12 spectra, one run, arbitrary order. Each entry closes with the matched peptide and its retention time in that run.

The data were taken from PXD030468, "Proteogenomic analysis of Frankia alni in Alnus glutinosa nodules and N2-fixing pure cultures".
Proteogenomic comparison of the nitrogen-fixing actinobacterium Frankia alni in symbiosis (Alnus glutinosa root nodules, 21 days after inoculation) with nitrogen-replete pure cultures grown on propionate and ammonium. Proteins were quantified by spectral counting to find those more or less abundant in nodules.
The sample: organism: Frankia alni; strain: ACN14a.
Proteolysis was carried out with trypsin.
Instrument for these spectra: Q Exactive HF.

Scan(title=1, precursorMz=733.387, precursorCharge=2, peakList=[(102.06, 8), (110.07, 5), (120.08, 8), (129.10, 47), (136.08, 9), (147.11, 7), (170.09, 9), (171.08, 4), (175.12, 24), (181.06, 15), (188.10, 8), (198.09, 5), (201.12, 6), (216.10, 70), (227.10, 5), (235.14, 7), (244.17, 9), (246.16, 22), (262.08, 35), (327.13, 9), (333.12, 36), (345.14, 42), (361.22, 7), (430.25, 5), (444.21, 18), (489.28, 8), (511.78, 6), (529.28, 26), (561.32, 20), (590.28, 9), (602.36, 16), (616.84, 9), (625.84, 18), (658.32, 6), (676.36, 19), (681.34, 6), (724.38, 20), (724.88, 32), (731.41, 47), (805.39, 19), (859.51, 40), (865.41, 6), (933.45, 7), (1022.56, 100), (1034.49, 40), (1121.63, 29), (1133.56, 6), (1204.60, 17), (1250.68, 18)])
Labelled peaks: 175.12 -> y1, 361.22 -> y3, 489.28 -> y4, 602.36 -> y5, 731.41 -> y6, 859.51 -> y7, 430.25 -> y7²⁺, 1022.56 -> y8, 511.78 -> y8²⁺, 1250.68 -> y10, 625.84 -> y10²⁺, 676.36 -> y11²⁺, 216.10 -> b2, 444.21 -> b4, 616.84 -> y10-H2O²⁺, 198.09 -> b2-H2O, 188.10 -> a2, 724.38 -> precursor-H2O²⁺, 724.88 -> precursor-NH3²⁺, 102.06 -> Imm-E, 136.08 -> Imm-Y
Putative peptide: NTDLYKELQSVR
Certainty: 99%
RT (min): 32.3

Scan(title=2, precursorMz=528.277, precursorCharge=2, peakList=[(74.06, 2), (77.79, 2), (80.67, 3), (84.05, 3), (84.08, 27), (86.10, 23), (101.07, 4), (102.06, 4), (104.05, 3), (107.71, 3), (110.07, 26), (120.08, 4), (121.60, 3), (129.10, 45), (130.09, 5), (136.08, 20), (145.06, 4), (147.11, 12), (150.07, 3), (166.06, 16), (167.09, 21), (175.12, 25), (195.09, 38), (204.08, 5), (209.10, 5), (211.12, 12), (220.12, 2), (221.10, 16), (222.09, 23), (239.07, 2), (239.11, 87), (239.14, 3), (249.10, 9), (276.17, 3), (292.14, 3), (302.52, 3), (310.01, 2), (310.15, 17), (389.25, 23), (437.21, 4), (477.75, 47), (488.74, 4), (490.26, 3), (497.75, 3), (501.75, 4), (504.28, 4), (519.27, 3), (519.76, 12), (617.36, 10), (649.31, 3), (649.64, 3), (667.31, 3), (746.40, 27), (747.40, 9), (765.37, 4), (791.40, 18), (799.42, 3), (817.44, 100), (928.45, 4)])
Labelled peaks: 175.12 -> y1, 276.17 -> y2, 389.25 -> y3, 504.28 -> y4, 617.36 -> y5, 746.40 -> y6, 817.44 -> y7, 477.75 -> y8²⁺, 239.11 -> b2, 310.15 -> b3, 667.31 -> b6, 221.10 -> b2-H2O, 292.14 -> b3-H2O, 74.06 -> a1, 211.12 -> a2, 519.27 -> precursor-H2O²⁺, 519.76 -> precursor-NH3²⁺, 209.10 -> internal-HA, 84.05 -> Imm-E-H2O, 86.10 -> Imm-L/I, 102.06 -> Imm-E, 110.07 -> Imm-H
Putative peptide: THAELDLTR
Certainty: 99%
RT (min): 22.2

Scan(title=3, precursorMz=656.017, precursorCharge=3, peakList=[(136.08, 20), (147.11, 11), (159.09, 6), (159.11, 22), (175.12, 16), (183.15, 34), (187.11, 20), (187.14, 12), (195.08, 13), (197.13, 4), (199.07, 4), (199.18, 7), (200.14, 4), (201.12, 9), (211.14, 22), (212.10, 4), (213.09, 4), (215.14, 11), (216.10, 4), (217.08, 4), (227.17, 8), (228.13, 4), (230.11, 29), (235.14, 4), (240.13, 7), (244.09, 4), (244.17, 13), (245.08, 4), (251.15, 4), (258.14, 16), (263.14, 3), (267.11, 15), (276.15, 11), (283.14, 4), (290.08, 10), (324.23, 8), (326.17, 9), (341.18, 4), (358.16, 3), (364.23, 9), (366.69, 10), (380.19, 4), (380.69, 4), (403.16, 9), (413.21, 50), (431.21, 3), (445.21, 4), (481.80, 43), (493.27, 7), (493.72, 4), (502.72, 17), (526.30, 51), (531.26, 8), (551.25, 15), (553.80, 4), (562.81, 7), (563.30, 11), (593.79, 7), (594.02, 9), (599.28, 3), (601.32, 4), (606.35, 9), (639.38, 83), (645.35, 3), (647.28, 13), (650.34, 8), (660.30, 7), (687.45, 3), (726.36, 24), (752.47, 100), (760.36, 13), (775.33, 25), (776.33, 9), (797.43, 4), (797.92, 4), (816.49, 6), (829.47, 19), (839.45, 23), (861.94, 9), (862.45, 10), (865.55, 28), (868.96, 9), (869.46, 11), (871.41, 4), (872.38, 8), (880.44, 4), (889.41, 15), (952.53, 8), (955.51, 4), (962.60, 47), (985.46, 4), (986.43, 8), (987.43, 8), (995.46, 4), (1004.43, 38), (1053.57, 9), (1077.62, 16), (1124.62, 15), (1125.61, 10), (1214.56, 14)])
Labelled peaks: 147.11 -> y1, 276.15 -> y2, 413.21 -> y3, 526.30 -> y4, 639.38 -> y5, 752.47 -> y6, 865.55 -> y7, 962.60 -> y8, 481.80 -> y8²⁺, 1077.62 -> y9, 868.96 -> y14²⁺, 230.11 -> b2, 647.28 -> b5, 760.36 -> b6, 380.69 -> b6²⁺, 889.41 -> b7, 445.21 -> b7²⁺, 1004.43 -> b8, 502.72 -> b8²⁺, 551.25 -> b9²⁺, 1214.56 -> b10, 258.14 -> y2-H2O, 212.10 -> b2-H2O, 213.09 -> b2-NH3, 341.18 -> b3-NH3, 872.38 -> b7-NH3, 986.43 -> b8-H2O, 493.72 -> b8-H2O²⁺, 599.28 -> b10-NH3²⁺, 650.34 -> precursor-NH3³⁺, 183.15 -> internal-PL-CO, 199.18 -> internal-LI-CO, 211.14 -> internal-PL, 217.08 -> internal-ED-CO, 227.17 -> internal-LI, 245.08 -> internal-ED, 251.15 -> internal-IH, 267.11 -> internal-HE, 290.08 -> internal-C(cam)E, 324.23 -> internal-PLI, 326.17 -> internal-DPL, 358.16 -> internal-LED, 364.23 -> internal-LIH, 380.19 -> internal-IHE, 403.16 -> internal-C(cam)EL, 493.27 -> internal-LIHE, 531.26 -> internal-KC(cam)EL, 869.46 -> y14²⁺ isotope
Putative peptide: TQKC(cam)ELEDPLILIHEK
Certainty: 99%
RT (min): 45.4

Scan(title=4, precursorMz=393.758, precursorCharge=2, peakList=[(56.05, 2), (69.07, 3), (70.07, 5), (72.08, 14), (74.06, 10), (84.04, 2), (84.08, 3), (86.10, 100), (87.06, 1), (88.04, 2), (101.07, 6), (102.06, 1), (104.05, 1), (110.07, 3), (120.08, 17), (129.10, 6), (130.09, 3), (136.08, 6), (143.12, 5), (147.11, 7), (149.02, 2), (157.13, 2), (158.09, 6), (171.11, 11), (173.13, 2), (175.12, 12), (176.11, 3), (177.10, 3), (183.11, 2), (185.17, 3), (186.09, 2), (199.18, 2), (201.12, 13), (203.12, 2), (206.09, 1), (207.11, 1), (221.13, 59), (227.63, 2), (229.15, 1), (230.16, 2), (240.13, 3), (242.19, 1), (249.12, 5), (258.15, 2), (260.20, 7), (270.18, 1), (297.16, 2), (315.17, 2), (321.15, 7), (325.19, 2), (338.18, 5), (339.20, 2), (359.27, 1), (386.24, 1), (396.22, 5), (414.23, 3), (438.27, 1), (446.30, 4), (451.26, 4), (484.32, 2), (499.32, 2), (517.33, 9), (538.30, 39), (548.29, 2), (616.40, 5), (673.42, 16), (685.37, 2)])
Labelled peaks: 147.11 -> y1, 260.20 -> y2, 359.27 -> y3, 446.30 -> y4, 517.33 -> y5, 616.40 -> y6, 673.42 -> y7, 171.11 -> b2, 270.18 -> b3, 129.10 -> y1-H2O, 130.09 -> y1-NH3, 499.32 -> y5-H2O, 143.12 -> a2, 242.19 -> a3, 240.13 -> internal-VAS-H2O, 258.15 -> internal-VAS, 315.17 -> internal-GVAS, 72.08 -> Imm-V, 84.08 -> Imm-K-NH3, 86.10 -> Imm-L/I
Putative peptide: IGVASVIK
Certainty: 99%
RT (min): 34.4

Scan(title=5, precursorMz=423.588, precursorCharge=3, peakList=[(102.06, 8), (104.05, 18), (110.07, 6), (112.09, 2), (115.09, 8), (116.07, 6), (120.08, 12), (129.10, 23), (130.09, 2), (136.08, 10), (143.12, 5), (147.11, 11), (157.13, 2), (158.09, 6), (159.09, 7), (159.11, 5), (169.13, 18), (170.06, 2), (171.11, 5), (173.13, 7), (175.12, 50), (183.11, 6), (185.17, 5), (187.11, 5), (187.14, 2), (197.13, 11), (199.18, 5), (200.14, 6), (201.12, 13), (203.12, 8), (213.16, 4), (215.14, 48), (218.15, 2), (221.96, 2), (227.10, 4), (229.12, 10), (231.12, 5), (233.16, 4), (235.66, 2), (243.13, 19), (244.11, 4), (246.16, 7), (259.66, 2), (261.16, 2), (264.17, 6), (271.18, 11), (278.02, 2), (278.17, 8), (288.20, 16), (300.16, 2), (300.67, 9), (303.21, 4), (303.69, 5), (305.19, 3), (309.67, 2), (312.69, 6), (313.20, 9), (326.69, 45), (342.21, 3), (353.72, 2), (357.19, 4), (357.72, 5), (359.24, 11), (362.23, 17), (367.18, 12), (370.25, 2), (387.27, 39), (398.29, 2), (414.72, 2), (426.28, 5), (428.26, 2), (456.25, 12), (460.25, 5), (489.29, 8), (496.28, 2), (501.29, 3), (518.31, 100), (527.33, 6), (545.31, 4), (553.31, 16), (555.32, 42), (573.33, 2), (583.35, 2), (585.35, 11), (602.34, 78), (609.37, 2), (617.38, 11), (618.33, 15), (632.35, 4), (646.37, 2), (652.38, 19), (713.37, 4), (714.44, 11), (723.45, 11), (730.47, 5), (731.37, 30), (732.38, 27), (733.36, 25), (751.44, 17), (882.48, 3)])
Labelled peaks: 175.12 -> y1, 288.20 -> y2, 387.27 -> y3, 518.31 -> y4, 259.66 -> y4²⁺, 617.38 -> y5, 357.72 -> y6²⁺, 585.35 -> y10²⁺, 313.20 -> b3, 426.28 -> b4, 555.32 -> b5, 278.17 -> b5²⁺, 652.38 -> b6, 326.69 -> b6²⁺, 751.44 -> b7, 882.48 -> b8, 158.09 -> y1-NH3, 271.18 -> y2-NH3, 370.25 -> y3-NH3, 501.29 -> y4-NH3, 129.10 -> a2, 398.29 -> a4, 527.33 -> a5, 723.45 -> a7, 169.13 -> internal-PV-CO, 185.17 -> internal-VL-CO, 197.13 -> internal-PV, 203.12 -> internal-VM-CO, 213.16 -> internal-VL, 215.14 -> internal-IE-CO, 227.10 -> internal-EP, 231.12 -> internal-VM, 243.13 -> internal-IE, 456.25 -> internal-GRIE, 102.06 -> Imm-E, 104.05 -> Imm-M, 112.09 -> Imm-R-NH3
Putative peptide: VGRIEPVMVLR
Certainty: 99%
RT (min): 39.1

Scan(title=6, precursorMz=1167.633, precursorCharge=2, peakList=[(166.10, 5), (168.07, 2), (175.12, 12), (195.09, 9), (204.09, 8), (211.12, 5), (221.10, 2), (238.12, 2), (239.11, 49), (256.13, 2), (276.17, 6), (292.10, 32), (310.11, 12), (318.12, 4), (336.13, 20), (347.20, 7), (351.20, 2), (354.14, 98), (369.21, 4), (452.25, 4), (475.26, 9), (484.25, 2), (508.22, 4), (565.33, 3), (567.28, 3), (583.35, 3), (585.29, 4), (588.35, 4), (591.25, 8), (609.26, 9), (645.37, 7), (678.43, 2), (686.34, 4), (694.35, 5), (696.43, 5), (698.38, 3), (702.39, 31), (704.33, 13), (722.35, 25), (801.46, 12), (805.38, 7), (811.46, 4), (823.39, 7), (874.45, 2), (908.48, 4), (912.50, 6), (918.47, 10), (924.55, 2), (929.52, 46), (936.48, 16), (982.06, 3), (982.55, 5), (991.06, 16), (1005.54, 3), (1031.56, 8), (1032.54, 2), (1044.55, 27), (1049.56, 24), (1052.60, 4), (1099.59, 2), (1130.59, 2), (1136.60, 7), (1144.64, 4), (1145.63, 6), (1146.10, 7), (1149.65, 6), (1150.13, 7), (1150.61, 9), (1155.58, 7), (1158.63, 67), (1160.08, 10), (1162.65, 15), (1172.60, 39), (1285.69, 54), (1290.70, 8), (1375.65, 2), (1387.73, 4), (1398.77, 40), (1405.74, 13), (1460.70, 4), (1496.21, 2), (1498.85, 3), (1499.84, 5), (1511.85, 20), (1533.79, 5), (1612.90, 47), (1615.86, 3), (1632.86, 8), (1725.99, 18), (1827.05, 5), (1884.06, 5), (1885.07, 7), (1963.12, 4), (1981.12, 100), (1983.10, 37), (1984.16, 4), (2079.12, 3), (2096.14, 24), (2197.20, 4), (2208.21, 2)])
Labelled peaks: 175.12 -> y1, 276.17 -> y2, 347.20 -> y3, 475.26 -> y4, 588.35 -> y5, 645.37 -> y6, 702.39 -> y7, 801.46 -> y8, 929.52 -> y9, 1044.55 -> y10, 1172.60 -> y11, 1285.69 -> y12, 1398.77 -> y13, 1511.85 -> y14, 1612.90 -> y15, 1725.99 -> y16, 1827.05 -> y17, 1884.06 -> y18, 1981.12 -> y19, 991.06 -> y19²⁺, 2096.14 -> y20, 2197.20 -> y21, 239.11 -> b2, 354.14 -> b3, 508.22 -> b5, 609.26 -> b6, 722.35 -> b7, 823.39 -> b8, 936.48 -> b9, 1049.56 -> b10, 1162.65 -> b11, 1290.70 -> b12, 1405.74 -> b13, 1533.79 -> b14, 1632.86 -> b15, 912.50 -> y9-NH3, 1155.58 -> y11-NH3, 982.55 -> y19-NH3²⁺, 2079.12 -> y20-NH3, 221.10 -> b2-H2O, 336.13 -> b3-H2O, 591.25 -> b6-H2O, 704.33 -> b7-H2O, 805.38 -> b8-H2O, 918.47 -> b9-H2O, 1031.56 -> b10-H2O, 1144.64 -> b11-H2O, 1387.73 -> b13-H2O, 211.12 -> a2, 694.35 -> a7, 908.48 -> a9, 1158.63 -> precursor-H2O²⁺, 238.12 -> internal-PGT-H2O, 256.13 -> internal-PGT, 369.21 -> internal-PGTI, 583.35 -> internal-PGTITL, 1885.07 -> y18 isotope
Putative peptide: HTDPGTITLLLQDQVGGLQATR
Certainty: 90%
RT (min): 57.1

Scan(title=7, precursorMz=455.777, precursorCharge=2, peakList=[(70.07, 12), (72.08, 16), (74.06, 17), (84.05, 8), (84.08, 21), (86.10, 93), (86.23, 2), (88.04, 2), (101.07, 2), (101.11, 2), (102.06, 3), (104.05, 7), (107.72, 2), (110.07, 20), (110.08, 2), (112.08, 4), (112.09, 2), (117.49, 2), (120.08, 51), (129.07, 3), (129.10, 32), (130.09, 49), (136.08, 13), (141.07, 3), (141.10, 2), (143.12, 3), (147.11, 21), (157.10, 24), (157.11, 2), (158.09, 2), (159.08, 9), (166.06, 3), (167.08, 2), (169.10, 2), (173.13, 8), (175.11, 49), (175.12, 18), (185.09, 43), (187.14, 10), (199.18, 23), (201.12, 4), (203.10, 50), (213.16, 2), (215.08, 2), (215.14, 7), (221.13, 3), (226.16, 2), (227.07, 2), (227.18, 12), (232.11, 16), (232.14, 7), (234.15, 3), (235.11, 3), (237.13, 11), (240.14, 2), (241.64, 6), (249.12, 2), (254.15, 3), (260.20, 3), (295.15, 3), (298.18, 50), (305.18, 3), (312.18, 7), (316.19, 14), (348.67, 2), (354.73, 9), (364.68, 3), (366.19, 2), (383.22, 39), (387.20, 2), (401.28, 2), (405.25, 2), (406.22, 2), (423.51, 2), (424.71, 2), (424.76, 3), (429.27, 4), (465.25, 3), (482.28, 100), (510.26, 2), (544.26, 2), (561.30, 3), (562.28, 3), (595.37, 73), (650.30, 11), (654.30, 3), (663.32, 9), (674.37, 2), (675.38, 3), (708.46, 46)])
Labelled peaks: 175.12 -> y1, 312.18 -> y2, 383.22 -> y3, 482.28 -> y4, 241.64 -> y4²⁺, 595.37 -> y5, 354.73 -> y6²⁺, 405.25 -> y7²⁺, 203.10 -> b2, 316.19 -> b3, 429.27 -> b4, 157.11 -> y1-H2O, 158.09 -> y1-NH3, 295.15 -> y2-NH3, 366.19 -> y3-NH3, 465.25 -> y4-NH3, 185.09 -> b2-H2O, 298.18 -> b3-H2O, 74.06 -> a1, 175.11 -> a2, 187.14 -> internal-TI-CO, 199.18 -> internal-II-CO, 213.16 -> internal-IV, 215.14 -> internal-TI, 227.18 -> internal-II, 72.08 -> Imm-V, 86.10 -> Imm-L/I, 110.07 -> Imm-H, 112.09 -> Imm-R-NH3
Putative peptide: TTIIVAHR
Certainty: 85%
Close rivals: TTLIVAHR (confidence 15%)
The I/L forms fit the peaks equally well.
RT (min): 19.0

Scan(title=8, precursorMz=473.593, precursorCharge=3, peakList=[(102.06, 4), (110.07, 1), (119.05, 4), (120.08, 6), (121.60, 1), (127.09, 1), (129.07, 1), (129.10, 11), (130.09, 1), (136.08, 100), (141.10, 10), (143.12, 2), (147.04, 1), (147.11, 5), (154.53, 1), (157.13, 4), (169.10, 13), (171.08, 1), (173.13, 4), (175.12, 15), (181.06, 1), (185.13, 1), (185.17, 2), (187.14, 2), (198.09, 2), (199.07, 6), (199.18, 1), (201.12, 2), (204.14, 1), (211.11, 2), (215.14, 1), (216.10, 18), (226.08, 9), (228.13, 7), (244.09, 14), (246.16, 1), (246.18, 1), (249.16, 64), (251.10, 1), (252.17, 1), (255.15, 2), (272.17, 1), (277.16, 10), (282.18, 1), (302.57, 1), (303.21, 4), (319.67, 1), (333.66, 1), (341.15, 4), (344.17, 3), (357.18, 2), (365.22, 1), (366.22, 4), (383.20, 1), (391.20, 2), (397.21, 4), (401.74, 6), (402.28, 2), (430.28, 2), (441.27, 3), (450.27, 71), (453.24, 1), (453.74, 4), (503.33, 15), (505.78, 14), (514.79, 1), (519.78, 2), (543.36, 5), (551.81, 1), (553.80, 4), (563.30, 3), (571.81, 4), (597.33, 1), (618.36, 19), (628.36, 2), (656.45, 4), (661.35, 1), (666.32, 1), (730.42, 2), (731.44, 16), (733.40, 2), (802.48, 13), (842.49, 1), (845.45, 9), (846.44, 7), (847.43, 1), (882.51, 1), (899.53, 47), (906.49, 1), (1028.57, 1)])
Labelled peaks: 175.12 -> y1, 303.21 -> y2, 402.28 -> y3, 503.33 -> y4, 252.17 -> y4²⁺, 618.36 -> y5, 731.44 -> y6, 366.22 -> y6²⁺, 802.48 -> y7, 401.74 -> y7²⁺, 899.53 -> y8, 450.27 -> y8²⁺, 1028.57 -> y9, 514.79 -> y9²⁺, 571.81 -> y10²⁺, 628.36 -> y11²⁺, 277.16 -> b2, 391.20 -> b3, 882.51 -> y8-NH3, 441.27 -> y8-H2O²⁺, 505.78 -> y9-H2O²⁺, 563.30 -> y10-NH3²⁺, 249.16 -> a2, 141.10 -> internal-PA-CO, 157.13 -> internal-AI-CO, 169.10 -> internal-PA, 173.13 -> internal-TV-CO, 185.13 -> internal-AI, 201.12 -> internal-TV, 216.10 -> internal-NE-CO, 226.08 -> internal-NE-H2O, 228.13 -> internal-LN, 244.09 -> internal-NE, 282.18 -> internal-PAI, 341.15 -> internal-NEP, 357.18 -> internal-LNE, 397.21 -> internal-PAID, 597.33 -> internal-PAIDTV, 102.06 -> Imm-E, 136.08 -> Imm-Y
Putative peptide: YLNEPAIDTVKR
Certainty: 99%
RT (min): 31.1

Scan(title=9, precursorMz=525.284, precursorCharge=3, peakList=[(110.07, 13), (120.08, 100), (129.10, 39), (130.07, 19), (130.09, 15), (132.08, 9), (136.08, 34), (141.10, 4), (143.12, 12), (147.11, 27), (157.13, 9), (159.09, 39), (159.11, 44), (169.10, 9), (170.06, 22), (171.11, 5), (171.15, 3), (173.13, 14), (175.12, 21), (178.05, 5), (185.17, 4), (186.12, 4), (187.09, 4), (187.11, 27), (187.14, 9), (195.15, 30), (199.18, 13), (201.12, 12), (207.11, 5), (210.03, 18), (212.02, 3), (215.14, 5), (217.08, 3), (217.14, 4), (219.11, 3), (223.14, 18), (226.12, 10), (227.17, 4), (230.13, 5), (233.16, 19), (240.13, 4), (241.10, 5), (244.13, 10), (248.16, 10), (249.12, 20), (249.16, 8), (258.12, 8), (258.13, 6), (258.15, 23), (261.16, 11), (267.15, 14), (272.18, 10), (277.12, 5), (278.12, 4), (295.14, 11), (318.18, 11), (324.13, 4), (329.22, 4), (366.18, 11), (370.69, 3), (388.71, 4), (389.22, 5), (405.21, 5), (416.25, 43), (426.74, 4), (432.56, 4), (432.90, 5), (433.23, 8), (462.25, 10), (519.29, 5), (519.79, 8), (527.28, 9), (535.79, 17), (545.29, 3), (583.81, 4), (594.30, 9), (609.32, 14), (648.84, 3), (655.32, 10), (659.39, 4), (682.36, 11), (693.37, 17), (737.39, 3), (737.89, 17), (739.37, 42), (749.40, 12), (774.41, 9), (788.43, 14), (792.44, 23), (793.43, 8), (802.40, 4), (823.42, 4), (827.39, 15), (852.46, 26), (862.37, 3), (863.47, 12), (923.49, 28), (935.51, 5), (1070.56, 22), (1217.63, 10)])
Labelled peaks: 147.11 -> y1, 248.16 -> y2, 416.25 -> y4, 545.29 -> y5, 682.36 -> y6, 739.37 -> y7, 852.46 -> y8, 426.74 -> y8²⁺, 923.49 -> y9, 462.25 -> y9²⁺, 1070.56 -> y10, 535.79 -> y10²⁺, 1217.63 -> y11, 609.32 -> y11²⁺, 737.89 -> y14²⁺, 187.11 -> b2, 244.13 -> b3, 129.10 -> y1-H2O, 130.09 -> y1-NH3, 527.28 -> y5-H2O, 169.10 -> b2-H2O, 226.12 -> b3-H2O, 159.11 -> a2, 143.12 -> internal-GL-CO, 171.11 -> internal-GL, 219.11 -> internal-FA, 233.16 -> internal-LF-CO, 261.16 -> internal-LF, 267.15 -> internal-FF-CO, 295.14 -> internal-FF, 318.18 -> internal-GLF, 324.13 -> internal-GHE, 366.18 -> internal-FFA, 389.22 -> internal-FAIG, 405.21 -> internal-SGLF, 110.07 -> Imm-H, 120.08 -> Imm-F
Putative peptide: VSGLFFAIGHEPATK
Certainty: 99%
Probable second peptide in the scan: WAVVNFSAR, charge 2, m/z 525.28; its peaks: 175.12 -> y1, 594.30 -> y5, 693.37 -> y6, 792.44 -> y7, 863.47 -> y8
RT (min): 48.9

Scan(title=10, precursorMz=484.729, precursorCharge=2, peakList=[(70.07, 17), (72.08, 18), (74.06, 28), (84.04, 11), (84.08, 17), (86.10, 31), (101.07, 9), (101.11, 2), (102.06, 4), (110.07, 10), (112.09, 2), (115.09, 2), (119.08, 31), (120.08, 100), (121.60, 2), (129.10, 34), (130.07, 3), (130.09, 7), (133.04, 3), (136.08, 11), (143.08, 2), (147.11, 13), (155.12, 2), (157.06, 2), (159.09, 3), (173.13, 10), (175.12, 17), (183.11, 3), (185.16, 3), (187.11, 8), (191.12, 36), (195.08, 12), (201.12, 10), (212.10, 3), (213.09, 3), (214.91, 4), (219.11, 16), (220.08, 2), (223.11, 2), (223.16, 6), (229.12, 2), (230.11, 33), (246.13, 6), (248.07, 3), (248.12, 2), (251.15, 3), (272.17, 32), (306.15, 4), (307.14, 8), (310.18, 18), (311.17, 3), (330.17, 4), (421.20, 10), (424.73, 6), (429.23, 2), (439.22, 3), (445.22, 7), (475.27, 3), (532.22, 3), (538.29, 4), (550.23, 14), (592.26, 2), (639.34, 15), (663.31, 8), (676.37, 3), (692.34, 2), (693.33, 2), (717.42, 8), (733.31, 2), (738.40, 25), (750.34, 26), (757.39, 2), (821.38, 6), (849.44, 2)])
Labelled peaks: 147.11 -> y1, 307.14 -> y2, 550.23 -> y4, 663.31 -> y5, 750.34 -> y6, 821.38 -> y7, 219.11 -> b2, 306.15 -> b3, 129.10 -> y1-H2O, 130.09 -> y1-NH3, 532.22 -> y4-H2O, 191.12 -> a2, 330.17 -> internal-SIE, 84.04 -> Imm-E-H2O, 84.08 -> Imm-K-NH3, 86.10 -> Imm-L/I, 101.11 -> Imm-K, 102.06 -> Imm-E, 120.08 -> Imm-F, 133.04 -> Imm-C(cam)
Putative peptide: FASIENC(cam)K
Certainty: 99%
RT (min): 22.5

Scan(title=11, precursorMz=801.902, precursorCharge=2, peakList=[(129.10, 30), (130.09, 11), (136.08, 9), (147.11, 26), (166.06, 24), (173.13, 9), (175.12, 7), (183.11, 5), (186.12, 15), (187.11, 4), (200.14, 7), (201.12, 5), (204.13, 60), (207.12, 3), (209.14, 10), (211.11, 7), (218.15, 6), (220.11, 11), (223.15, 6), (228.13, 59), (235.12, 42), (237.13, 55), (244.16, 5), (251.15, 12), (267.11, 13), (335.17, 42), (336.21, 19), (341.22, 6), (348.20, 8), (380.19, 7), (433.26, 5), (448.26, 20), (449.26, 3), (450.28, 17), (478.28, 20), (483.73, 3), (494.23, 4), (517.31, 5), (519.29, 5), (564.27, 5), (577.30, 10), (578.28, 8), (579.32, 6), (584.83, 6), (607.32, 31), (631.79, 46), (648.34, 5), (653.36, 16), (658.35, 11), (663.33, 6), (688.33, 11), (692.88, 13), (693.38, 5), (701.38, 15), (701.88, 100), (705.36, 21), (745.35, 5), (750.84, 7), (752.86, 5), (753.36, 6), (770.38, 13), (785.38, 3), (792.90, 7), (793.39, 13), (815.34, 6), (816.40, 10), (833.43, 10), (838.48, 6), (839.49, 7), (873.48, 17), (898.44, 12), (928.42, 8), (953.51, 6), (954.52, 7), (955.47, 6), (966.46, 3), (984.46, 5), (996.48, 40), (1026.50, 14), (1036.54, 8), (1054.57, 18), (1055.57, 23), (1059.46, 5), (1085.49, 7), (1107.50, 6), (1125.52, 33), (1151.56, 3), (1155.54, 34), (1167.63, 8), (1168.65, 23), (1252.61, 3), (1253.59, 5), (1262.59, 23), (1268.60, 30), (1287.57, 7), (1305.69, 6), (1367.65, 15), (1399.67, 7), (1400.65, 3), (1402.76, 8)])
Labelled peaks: 147.11 -> y1, 204.13 -> y2, 335.17 -> y3, 448.26 -> y4, 577.30 -> y5, 648.34 -> y6, 705.36 -> y7, 996.48 -> y9, 1125.52 -> y10, 1262.59 -> y11, 631.79 -> y11²⁺, 688.33 -> y12²⁺, 745.35 -> y13²⁺, 228.13 -> b2, 341.22 -> b3, 478.28 -> b4, 607.32 -> b5, 770.38 -> b6, 898.44 -> b7, 955.47 -> b8, 1026.50 -> b9, 1155.54 -> b10, 578.28 -> b10²⁺, 1399.67 -> b12, 129.10 -> y1-H2O, 130.09 -> y1-NH3, 186.12 -> y2-H2O, 187.11 -> y2-NH3, 816.40 -> y8-NH3, 1107.50 -> y10-H2O, 211.11 -> b2-NH3, 753.36 -> b6-NH3, 200.14 -> a2, 450.28 -> a4, 792.90 -> precursor-H2O²⁺, 793.39 -> precursor-NH3²⁺, 223.15 -> internal-IH-CO, 251.15 -> internal-IH, 267.11 -> internal-HE, 380.19 -> internal-IHE, 494.23 -> internal-NIHE, 136.08 -> Imm-Y
Putative peptide: LNIHEYQGAELMGK
Certainty: 99%
RT (min): 38.0

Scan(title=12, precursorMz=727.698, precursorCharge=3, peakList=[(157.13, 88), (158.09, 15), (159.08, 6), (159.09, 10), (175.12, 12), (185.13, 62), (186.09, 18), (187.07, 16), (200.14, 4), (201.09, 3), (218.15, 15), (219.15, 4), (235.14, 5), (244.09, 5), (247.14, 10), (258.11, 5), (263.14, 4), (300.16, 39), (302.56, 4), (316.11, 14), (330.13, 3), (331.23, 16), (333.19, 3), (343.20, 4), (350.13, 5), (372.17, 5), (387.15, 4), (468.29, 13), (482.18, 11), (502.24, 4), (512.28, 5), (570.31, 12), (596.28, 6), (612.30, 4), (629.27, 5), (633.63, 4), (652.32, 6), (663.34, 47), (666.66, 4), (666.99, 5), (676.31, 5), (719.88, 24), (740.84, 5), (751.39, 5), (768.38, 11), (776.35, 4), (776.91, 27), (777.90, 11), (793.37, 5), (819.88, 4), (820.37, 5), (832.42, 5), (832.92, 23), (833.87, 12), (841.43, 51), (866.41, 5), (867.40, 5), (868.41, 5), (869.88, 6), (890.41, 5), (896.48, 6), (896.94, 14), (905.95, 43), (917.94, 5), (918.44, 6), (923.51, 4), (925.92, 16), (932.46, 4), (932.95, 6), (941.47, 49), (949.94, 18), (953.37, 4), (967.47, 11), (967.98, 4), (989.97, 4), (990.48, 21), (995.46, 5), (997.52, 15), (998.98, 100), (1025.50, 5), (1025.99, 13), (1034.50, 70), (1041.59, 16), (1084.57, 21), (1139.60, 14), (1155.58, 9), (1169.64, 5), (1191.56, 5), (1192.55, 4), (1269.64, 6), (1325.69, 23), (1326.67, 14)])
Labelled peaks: 218.15 -> y2, 331.23 -> y3, 468.29 -> y4, 1139.60 -> y10, 570.31 -> y10²⁺, 1325.69 -> y12, 663.34 -> y12²⁺, 719.88 -> y13²⁺, 776.91 -> y14²⁺, 841.43 -> y15²⁺, 905.95 -> y16²⁺, 941.47 -> y17²⁺, 998.98 -> y18²⁺, 1034.50 -> y19²⁺, 185.13 -> b2, 300.16 -> b3, 629.27 -> b6, 925.92 -> b17²⁺, 200.14 -> y2-H2O, 832.42 -> y15-H2O²⁺, 832.92 -> y15-NH3²⁺, 896.94 -> y16-H2O²⁺, 932.46 -> y17-H2O²⁺, 932.95 -> y17-NH3²⁺, 989.97 -> y18-H2O²⁺, 990.48 -> y18-NH3²⁺, 1025.50 -> y19-H2O²⁺, 1025.99 -> y19-NH3²⁺, 157.13 -> a2, 159.08 -> internal-AD-CO, 187.07 -> internal-AD, 201.09 -> internal-AE, 244.09 -> internal-EN, 258.11 -> internal-ADA, 316.11 -> internal-DAE, 330.13 -> internal-AEE
Putative peptide: IADAEENLGESEVREAHLAK
Certainty: 99%
RT (min): 33.1